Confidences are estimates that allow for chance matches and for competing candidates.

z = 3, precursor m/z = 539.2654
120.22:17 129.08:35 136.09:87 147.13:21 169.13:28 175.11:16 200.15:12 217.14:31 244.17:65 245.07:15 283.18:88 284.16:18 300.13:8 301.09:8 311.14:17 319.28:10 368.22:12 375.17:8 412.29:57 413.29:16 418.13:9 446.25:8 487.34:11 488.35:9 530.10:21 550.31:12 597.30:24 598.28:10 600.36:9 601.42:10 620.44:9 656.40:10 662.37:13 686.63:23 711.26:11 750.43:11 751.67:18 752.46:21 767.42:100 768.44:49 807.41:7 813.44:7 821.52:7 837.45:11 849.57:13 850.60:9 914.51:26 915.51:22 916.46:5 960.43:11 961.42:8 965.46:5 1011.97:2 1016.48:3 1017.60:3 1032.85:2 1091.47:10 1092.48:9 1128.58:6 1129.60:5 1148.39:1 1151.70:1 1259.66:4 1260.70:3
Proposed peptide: IMDQYKFYDPAPK
Confidence: confident, 99%
Lower-ranked matches: -
Modifications: none | Molecular formula: C76H110N16O21S | Calculated monoisotopic mass: 1614.7752 Da | Intensity explained: 35% | Bond coverage: 7 of 12 | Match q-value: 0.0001 | Measured neutral mass: 1614.774 Da
Assigned peaks: 147.13 -> y(1), 244.17 -> y(2), 412.29 -> y(4), 837.45 -> y(7), 965.46 -> y(8), 1128.58 -> y(9), 751.67 -> y(12)++, 129.08 -> y(1)-H2O, 217.14 -> a(2), 686.63 -> y(11)++ or b(11)++, 120.22 -> imm(F), 136.09 -> imm(Y), 413.29 -> y(4) iso1, 1129.60 -> y(9) iso1

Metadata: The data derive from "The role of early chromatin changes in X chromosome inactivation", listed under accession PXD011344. Sample: Mus musculus. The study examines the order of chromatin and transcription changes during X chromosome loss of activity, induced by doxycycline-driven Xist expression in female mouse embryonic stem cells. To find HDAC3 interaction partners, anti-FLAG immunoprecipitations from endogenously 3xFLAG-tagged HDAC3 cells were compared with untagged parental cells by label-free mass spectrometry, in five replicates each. Sample conditions: strain: TX1072 female embryonic stem cell line or derived clone; material: embryonic stem cell nuclear extract; extract: anti-FLAG immunoprecipitation, on-bead digest. Digested with trypsin. Fragment spectra were generated by HCD and measured on Orbitrap Fusion. Fragment masses are of low resolution, good to about 0.5 m/z.